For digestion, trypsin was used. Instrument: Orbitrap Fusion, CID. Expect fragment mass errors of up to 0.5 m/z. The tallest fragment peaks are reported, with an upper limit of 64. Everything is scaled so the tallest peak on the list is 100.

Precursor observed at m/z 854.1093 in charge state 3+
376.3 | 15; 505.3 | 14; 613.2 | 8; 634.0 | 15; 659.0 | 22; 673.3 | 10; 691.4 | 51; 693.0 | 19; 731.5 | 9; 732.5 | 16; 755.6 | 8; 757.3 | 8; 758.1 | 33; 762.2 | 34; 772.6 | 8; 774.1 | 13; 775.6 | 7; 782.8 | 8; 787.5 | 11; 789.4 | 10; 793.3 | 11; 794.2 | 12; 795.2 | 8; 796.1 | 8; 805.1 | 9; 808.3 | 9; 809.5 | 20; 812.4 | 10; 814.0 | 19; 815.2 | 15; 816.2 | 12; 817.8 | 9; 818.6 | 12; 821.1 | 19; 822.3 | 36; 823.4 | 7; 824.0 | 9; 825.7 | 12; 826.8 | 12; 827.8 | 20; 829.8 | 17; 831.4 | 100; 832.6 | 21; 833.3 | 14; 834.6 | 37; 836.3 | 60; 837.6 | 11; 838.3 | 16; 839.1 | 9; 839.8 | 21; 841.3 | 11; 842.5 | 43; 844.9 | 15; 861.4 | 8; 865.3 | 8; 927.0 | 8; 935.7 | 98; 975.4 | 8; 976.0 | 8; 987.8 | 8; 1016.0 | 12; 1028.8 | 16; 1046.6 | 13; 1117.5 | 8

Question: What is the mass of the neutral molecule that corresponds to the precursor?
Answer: (m/z − 1.00728) × 3 = 2559.306 Da.

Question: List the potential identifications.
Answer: (tmt)-SQSSIVPEEEQAANK(ac)GEEK(tmt)
ID confidence: high, 99%
Alternatives: none

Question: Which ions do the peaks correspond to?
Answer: 376.3: y1; 505.3: y2; 673.3: y4-18; 691.4: y4; 732.5: b5; 758.1: b12^2; 793.3: b13^2; 831.4: b6; 861.4: y5; 865.3: y13^2; 935.7: b15^2; 975.4: y6; 1028.8: b17^2; 1046.6: y7; 1117.5: y8

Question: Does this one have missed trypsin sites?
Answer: Missed sites: 0.

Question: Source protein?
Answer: SWI/SNF-related matrix-associated actin-dependent regulator of chromatin subfamily E member 1 (SMARCE1, Q969G3), residues 314 to 332.